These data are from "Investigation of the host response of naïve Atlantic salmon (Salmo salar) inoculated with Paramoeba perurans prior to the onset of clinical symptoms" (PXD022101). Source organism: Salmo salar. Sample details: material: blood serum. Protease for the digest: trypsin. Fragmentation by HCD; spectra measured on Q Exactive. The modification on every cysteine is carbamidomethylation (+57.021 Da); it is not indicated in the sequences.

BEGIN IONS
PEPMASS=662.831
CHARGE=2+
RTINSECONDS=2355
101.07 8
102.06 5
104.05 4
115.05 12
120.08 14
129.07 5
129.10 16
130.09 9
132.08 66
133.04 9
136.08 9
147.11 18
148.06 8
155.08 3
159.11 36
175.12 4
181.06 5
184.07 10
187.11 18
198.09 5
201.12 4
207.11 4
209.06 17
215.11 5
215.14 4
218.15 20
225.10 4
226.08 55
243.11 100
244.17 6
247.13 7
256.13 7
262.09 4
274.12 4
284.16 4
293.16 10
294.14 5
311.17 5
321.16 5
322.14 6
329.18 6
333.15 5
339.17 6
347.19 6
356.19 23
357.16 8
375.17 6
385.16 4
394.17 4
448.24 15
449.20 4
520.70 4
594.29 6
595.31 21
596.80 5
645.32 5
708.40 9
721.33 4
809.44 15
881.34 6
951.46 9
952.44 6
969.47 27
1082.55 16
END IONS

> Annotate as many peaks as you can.
y1+ at 147.11, y2+ at 218.15, y3+ at 347.19, y4+ at 448.24, y5+ at 595.31, y6+ at 708.40, y7+ at 809.44, y8+ at 969.47, y9+ at 1082.55, b2+ at 243.11, b3+ at 356.19, y1-H2O+ at 129.10, y1-NH3+ at 130.09, y2-NH3+ at 201.12, y3-H2O+ at 329.18, y8-H2O+ at 951.46, y8-NH3+ at 952.44, y10-H2O++ at 596.80, b2-H2O+ at 225.10, b2-NH3+ at 226.08, b3-NH3+ at 339.17, a2+ at 215.11, int TI at 215.14, int CT at 262.09, int ICT-H2O at 357.16, int ICT at 375.17, immonium Q at 101.07, immonium E at 102.06, immonium F at 120.08, immonium C(cam) at 133.04

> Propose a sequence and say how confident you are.
NQICTIFTEAK 99%

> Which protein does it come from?
Albumin 1 (alb1, P21848), residues 23 to 33 (not unique: other genes encoding it, 2).

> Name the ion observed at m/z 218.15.
The peak at m/z 218.15 belongs to y2+, i.e. the last 2 residues (AK), charge 1+.

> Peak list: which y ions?
y1, y2, y3, y4, y5, y6, y7, y8 and y9.

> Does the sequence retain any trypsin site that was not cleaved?
No, none.